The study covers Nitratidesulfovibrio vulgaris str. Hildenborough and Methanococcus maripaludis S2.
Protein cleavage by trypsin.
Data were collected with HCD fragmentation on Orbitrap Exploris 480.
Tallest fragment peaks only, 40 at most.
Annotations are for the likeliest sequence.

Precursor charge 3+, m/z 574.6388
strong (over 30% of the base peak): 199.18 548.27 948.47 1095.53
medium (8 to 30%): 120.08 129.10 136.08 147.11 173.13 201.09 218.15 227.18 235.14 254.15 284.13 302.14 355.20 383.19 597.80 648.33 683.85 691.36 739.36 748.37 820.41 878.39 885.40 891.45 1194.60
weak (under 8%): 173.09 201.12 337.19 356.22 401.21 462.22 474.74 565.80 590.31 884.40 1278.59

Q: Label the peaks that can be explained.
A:
147.11: y1
218.15: y2
462.22: y4
590.31: y5
691.36: y6
820.41: y7
891.45: y8
948.47: y9
474.74: y9^2
1095.53: y10
548.27: y10^2
1194.60: y11
597.80: y11^2
648.33: y12^2
683.85: y13^2
748.37: y14^2
227.18: b2
356.22: b3
129.10: y1-H2O
201.12: y2-NH3
739.36: y14-H2O^2
199.18: a2
173.09: int AT
201.09: int EA
284.13: int EAT-H2O
302.14: int EAT
401.21: int EATV
120.08: Imm-F

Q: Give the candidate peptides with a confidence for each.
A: LIEATVFGAETKEDAK (very high)

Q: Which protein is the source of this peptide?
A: Glutamate N-acetyltransferase (argJ, P62065, Methanococcus maripaludis), residues 276 to 291.

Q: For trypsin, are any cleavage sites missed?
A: The enzyme failed to cut after K12, giving a count of 1.